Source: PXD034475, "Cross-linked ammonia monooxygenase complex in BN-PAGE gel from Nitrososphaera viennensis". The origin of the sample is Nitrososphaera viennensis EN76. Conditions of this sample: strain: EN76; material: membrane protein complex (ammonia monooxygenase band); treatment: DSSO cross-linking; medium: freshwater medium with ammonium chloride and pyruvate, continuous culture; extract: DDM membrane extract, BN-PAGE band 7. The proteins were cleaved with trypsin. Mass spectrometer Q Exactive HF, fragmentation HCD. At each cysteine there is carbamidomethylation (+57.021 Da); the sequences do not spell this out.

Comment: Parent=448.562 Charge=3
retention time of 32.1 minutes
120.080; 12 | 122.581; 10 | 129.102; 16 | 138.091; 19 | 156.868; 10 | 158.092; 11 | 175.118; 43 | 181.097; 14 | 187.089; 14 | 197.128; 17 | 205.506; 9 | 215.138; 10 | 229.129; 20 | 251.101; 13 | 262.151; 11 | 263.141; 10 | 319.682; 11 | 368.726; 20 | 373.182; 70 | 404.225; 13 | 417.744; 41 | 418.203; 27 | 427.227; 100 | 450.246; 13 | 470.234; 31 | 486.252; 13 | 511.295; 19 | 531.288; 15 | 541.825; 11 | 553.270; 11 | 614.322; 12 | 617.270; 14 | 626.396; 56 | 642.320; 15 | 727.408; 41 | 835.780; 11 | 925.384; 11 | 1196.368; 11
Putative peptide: TRDPM[Oxidation]LT[Dehydrated]LQDR
P(correct): 0.90
Elemental formula: C55H94N18O19S
Bonds covered: 7 of 10
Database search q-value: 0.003
From protein: Exosome complex RNA-binding protein (ecr, A0A060HLZ5)
Residues: 71-81
Order not fixed by the main ion series: T1-D3, Q9-D10
Ion assignments:
427.23 precursor-64^3+
373.18 b3
175.12 y1
727.41 y6
470.23 b4
418.20 y3
531.29 y4
617.27 b5
486.25 y8^2+
614.32 y5
158.09 y1-17
553.27 b5-64